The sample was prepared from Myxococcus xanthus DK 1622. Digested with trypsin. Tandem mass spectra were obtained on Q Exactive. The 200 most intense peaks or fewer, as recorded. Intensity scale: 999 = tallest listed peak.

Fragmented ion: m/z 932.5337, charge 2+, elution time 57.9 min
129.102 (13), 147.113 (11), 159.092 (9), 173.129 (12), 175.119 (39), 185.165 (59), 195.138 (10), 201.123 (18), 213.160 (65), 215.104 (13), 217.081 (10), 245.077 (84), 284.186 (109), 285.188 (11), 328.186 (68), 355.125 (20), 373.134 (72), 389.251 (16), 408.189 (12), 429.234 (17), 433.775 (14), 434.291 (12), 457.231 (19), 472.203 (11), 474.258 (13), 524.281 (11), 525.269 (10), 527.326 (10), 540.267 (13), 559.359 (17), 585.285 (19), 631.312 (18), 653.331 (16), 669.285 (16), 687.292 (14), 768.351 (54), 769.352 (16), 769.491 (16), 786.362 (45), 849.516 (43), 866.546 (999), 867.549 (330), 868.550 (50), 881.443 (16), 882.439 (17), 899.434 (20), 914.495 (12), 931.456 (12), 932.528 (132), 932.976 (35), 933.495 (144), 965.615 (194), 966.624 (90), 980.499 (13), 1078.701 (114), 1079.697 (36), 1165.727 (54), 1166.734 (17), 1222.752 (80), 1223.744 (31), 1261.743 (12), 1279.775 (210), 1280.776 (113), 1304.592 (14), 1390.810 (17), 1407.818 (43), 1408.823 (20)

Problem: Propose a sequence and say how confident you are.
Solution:
#1 LVDEQGGSLVPPLAVTLR (99%)

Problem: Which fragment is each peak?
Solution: 173.13 = SL-CO internal, 175.12 = y1, 185.17 = a2, 201.12 = SL internal, 213.16 = b2, 215.10 = VD internal, 217.08 = DE-CO internal, 245.08 = DE internal, 328.19 = b3, 355.13 = DEQ-H2O internal, 373.13 = DEQ internal, 389.25 = y3, 429.23 = a4, 457.23 = b4, 472.20 = VDEQ internal, 559.36 = y5, 585.29 = b5, 768.35 = b8-H2O, 769.35 = b8-H2O 13C, 769.49 = y7, 786.36 = b8, 849.52 = y8-NH3, 866.55 = y8, 867.55 = y8 13C, 868.55 = y8 13C2, 881.44 = b9-H2O, 882.44 = b9-H2O 13C, 899.43 = b9, 932.53 = precursor^2, 965.62 = y9, 966.62 = y9 13C, 980.50 = b10-H2O, 1078.70 = y10, 1079.70 = y10 13C, 1165.73 = y11, 1166.73 = y11 13C, 1222.75 = y12, 1261.74 = y13-H2O, 1279.78 = y13, 1280.78 = y13 13C, 1390.81 = y14-NH3, 1407.82 = y14, 1408.82 = y14 13C

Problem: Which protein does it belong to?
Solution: Uncharacterized protein (MXAN_4181, Q1D4R7), residues 266 to 283.

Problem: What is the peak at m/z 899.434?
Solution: The ion b9 gives the peak at m/z 899.434; it corresponds to the first 9 residues (LVDEQGGSL), charge 1+.

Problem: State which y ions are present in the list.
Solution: y1, y3, y5, y7, y8, y9, y10, y11, y12, y13 and y14.

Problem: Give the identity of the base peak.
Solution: The peak at m/z 866.546 is the ion y8, which here means the last 8 residues (PPLAVTLR), charge 1+.